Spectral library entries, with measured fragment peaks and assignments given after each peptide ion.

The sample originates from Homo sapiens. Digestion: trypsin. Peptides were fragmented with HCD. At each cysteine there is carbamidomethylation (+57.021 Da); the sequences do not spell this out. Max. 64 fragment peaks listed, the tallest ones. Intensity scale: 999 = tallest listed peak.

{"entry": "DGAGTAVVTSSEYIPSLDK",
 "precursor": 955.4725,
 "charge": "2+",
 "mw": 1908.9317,
 "mass": [110.0717, 129.1024, 130.0863, 136.0757, 147.1128, 159.0765, 159.0916, 173.0557, 175.1191, 186.0875, 209.1394, 212.1029, 230.1137, 237.1347, 244.0928, 262.1381, 269.1244, 287.1352, 300.1192, 301.1147, 327.1300, 329.1819, 340.1627, 358.1734, 366.1405, 375.2235, 384.1513, 402.1618, 413.2030, 427.1937, 437.1778, 439.2301, 455.1884, 457.2407, 462.2560, 473.1992, 509.2360, 526.2608, 536.2462, 541.2982, 544.2732, 554.2567, 559.3087, 568.2245, 572.2673, 653.3247, 663.2979, 667.2927, 671.3363, 672.3926, 681.3106, 754.3726, 835.4572, 856.9266, 964.4995, 980.9593, 1051.5303, 1128.5231, 1138.5634, 1188.5885, 1239.6105, 1338.6792, 1437.7483, 1508.7865],
 "abundance": [39, 73, 24, 52, 46, 23, 33, 36, 27, 21, 23, 48, 27, 21, 63, 48, 41, 29, 21, 37, 31, 26, 34, 22, 27, 40, 100, 50, 86, 27, 66, 26, 263, 20, 37, 157, 34, 34, 36, 63, 35, 164, 999, 22, 144, 63, 20, 24, 53, 88, 21, 27, 54, 29, 34, 26, 80, 32, 112, 21, 260, 226, 100, 55],
 "ion": ["", "y1-H2O+", "y1-NH3+", "Imm-Y", "y1+", "int. GT", "", "b2+", "", "int. GAG", "", "int. AGT-H2O", "int. AGT", "", "b3+", "y2+", "", "int. GAGT", "", "b4+", "", "int. GTAV", "", "", "", "y3+", "b5-H2O+", "b5+", "int. PSLD", "", "", "", "b6-H2O+", "", "y4+", "b6+", "", "", "", "y5-H2O+", "a7+", "b7-H2O+", "y5+", "", "b7+", "b8-H2O+", "", "", "b8+", "y6+", "", "b9-H2O+", "y7+", "", "y8+", "", "y9+", "", "y10+", "", "y11+", "y12+", "y13+", "y14+"]}
Certainty: high

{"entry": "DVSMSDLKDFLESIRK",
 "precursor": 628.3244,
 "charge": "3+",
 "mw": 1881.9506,
 "mass": [102.0555, 120.0813, 127.0870, 129.1026, 130.0866, 136.0760, 142.0866, 143.0818, 147.1130, 169.0975, 187.1081, 191.0852, 201.1237, 215.1030, 219.0802, 230.0962, 246.1816, 258.0914, 260.1973, 284.1245, 302.1351, 332.1089, 419.0866, 421.1392, 442.7040, 444.3183, 486.1845, 503.3308, 504.2810, 536.9528, 548.8260, 568.3284, 577.2834, 585.2520, 618.3098, 624.8699, 632.3740, 682.3825, 689.3475, 690.3672, 698.3372, 725.8991, 742.3736, 745.4574, 760.3860, 762.3843, 770.8876, 789.4371, 791.4210, 803.2891, 804.2900, 813.3635, 818.4211, 825.9289, 826.4291, 834.9356, 855.4569, 884.4014, 892.5258, 992.5233, 997.4860, 999.5922, 1007.5531, 1135.6498],
 "abundance": [70, 120, 62, 214, 87, 234, 79, 102, 173, 43, 999, 88, 49, 207, 66, 64, 61, 74, 83, 65, 75, 59, 123, 76, 48, 56, 50, 98, 49, 45, 75, 68, 195, 112, 68, 115, 147, 45, 110, 191, 47, 187, 48, 68, 131, 73, 64, 78, 100, 39, 46, 128, 96, 45, 55, 450, 43, 182, 92, 55, 65, 60, 220, 86],
 "ion": ["Imm-E", "Imm-F", "", "y1-H2O+", "y1-NH3+", "", "", "", "y1+", "", "a2+", "int. SM-CO", "int. SI", "b2+", "int. SM", "", "", "", "", "b3-H2O+", "b3+", "", "", "int. SMSD", "", "", "", "y4+", "y8++", "", "", "y9++", "", "", "", "y10++", "y5+", "y11++", "", "", "", "y12++", "", "y6+", "", "", "", "", "y13++", "", "", "", "", "y14-H2O++", "y14-NH3++", "y14++", "", "", "y7+", "", "", "", "y8+", "y9+"]}
Certainty: high

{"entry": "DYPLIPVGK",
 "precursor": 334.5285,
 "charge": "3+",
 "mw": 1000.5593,
 "mass": [101.1081, 110.0717, 120.0813, 129.1029, 130.0869, 135.0681, 136.0763, 141.1026, 146.0611, 147.1133, 167.0826, 169.0978, 169.1342, 183.1500, 186.1246, 187.1087, 188.0711, 191.0820, 197.1294, 197.1471, 199.1810, 200.6321, 204.1351, 206.0814, 211.1449, 216.0657, 231.1237, 233.0923, 233.1301, 234.0763, 244.1579, 251.1035, 254.1504, 272.1619, 279.0986, 296.2332, 303.2039, 313.1190, 313.1887, 319.1660, 324.2298, 326.1721, 330.1469, 347.1602, 348.1583, 358.1406, 362.2427, 376.1518, 382.2454, 400.2569, 461.2390, 489.2374, 489.2986, 490.2326, 491.2420, 513.3406, 626.4314, 1036.0665],
 "abundance": [15, 16, 83, 403, 169, 16, 199, 40, 55, 246, 12, 28, 476, 559, 235, 91, 17, 30, 196, 12, 15, 510, 999, 43, 457, 12, 12, 39, 10, 13, 14, 696, 110, 88, 471, 33, 352, 12, 69, 11, 16, 57, 12, 14, 40, 47, 15, 637, 46, 675, 37, 86, 12, 35, 12, 50, 14, 11],
 "ion": ["Imm-K", "", "", "y1-H2O+", "y1-NH3+", "", "Imm-Y", "", "", "y1+", "", "", "int. PV-CO", "int. PL-CO", "y2-H2O+", "y2-NH3+", "", "", "int. PV", "", "", "y4++", "y2+", "", "int. PL", "", "", "", "", "", "", "a2+", "int. PVG", "", "b2+", "", "y3+", "", "", "", "int. PLI", "", "", "", "a3+", "b3-H2O+", "y7++", "b3+", "y4-H2O+", "y4+", "a4+", "b4+", "", "", "", "y5+", "y6+", ""]}
Certainty: high

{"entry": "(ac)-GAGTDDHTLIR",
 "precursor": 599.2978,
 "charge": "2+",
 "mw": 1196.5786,
 "mass": [150.1879, 153.0654, 155.0803, 160.2010, 171.0755, 171.1130, 172.8665, 175.1181, 186.1228, 201.1222, 205.0973, 210.0862, 213.0861, 216.1323, 224.1012, 228.0970, 230.1130, 234.1435, 235.1170, 240.0974, 272.0676, 288.2021, 289.1605, 321.1754, 339.2000, 365.1927, 388.2285, 393.1862, 401.2848, 446.4519, 454.2233, 471.2395, 485.7336, 497.2825, 501.3120, 502.3301, 505.2548, 514.2601, 522.2526, 538.6997, 540.7725, 549.7770, 563.7477, 572.2858, 581.2832, 581.7728, 588.3438, 590.2935, 592.3254, 639.3890, 707.3551, 717.3893, 742.8239, 754.4203, 763.3329, 804.4024, 818.4295, 869.4434, 886.4186, 942.4620, 970.4933, 1027.5151],
 "abundance": [31, 243, 42, 39, 131, 41, 36, 584, 60, 38, 40, 64, 108, 52, 52, 67, 355, 83, 52, 91, 65, 65, 431, 111, 114, 219, 682, 378, 79, 77, 56, 90, 87, 108, 419, 278, 187, 248, 75, 89, 70, 90, 70, 87, 283, 69, 999, 333, 114, 597, 77, 568, 83, 219, 92, 766, 390, 526, 76, 81, 87, 600],
 "ion": ["", "b2-H2O+", "", "", "b2+", "", "", "y1+", "", "", "", "b3-H2O+", "", "", "", "b3+", "int. AGT", "", "", "", "", "y2+", "", "", "", "", "", "", "y3+", "", "", "", "", "", "", "y4+", "y9-H2O++", "y9++", "", "", "y10-H2O++", "y10++", "", "", "", "", "", "prec-H2O++", "", "y5+", "", "", "", "y6+", "", "", "", "y7+", "", "", "y8+", "y9+"]}
Certainty: high

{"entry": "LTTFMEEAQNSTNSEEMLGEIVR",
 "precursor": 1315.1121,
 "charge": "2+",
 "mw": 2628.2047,
 "mass": [120.0813, 138.0553, 175.1194, 197.1290, 204.0871, 215.1390, 221.1287, 249.1240, 259.0930, 261.0911, 274.1878, 279.1173, 280.1663, 298.1768, 316.1876, 332.1620, 350.1718, 380.1640, 387.2721, 390.1324, 408.1595, 435.2585, 445.2453, 463.2569, 481.2119, 491.1955, 509.2080, 516.3169, 518.2994, 537.2023, 573.3367, 576.2864, 592.2452, 594.2955, 610.2554, 638.2492, 686.4204, 691.2747, 705.3282, 723.3401, 739.2986, 810.3348, 816.3661, 817.4610, 834.3711, 852.3818, 905.4088, 923.4207, 946.5044, 1051.4789, 1075.5477, 1162.5797, 1276.6232, 1377.6703, 1464.7029, 1561.7219, 1578.7450, 1689.7819, 1706.8048, 1760.8174, 1761.8125, 1777.8430, 1906.8857, 2035.9353],
 "abundance": [130, 103, 420, 76, 76, 90, 81, 147, 75, 137, 250, 83, 133, 321, 77, 129, 80, 73, 357, 137, 93, 92, 164, 85, 114, 67, 89, 124, 89, 74, 999, 114, 78, 106, 93, 70, 444, 76, 130, 114, 92, 65, 86, 412, 119, 159, 123, 172, 352, 89, 210, 370, 372, 382, 578, 146, 717, 227, 397, 68, 82, 400, 225, 125],
 "ion": ["Imm-F", "", "y1+", "b2-H2O+", "", "b2+", "int. TF-CO", "int. TF", "int. EE", "int. ME", "y2+", "int. FM", "", "b3-H2O+", "b3+", "int. TTF-H2O", "int. TTF", "int. TFM", "y3+", "int. MEE", "int. FME", "a4+", "b4-H2O+", "b4+", "int. TTFM", "", "int. TFME", "y4+", "", "int. FMEE", "y5+", "b5-H2O+", "", "b5+", "", "", "y6+", "", "b6-H2O+", "b6+", "", "", "", "y7+", "b7-H2O+", "b7+", "b8-H2O+", "b8+", "y8+", "b9+", "y9+", "y10+", "y11+", "y12+", "y13+", "y14-NH3+", "y14+", "y15-NH3+", "y15+", "y16-NH3+", "y16-NH3+ 13C", "y16+", "y17+", "y18+"]}
Certainty: high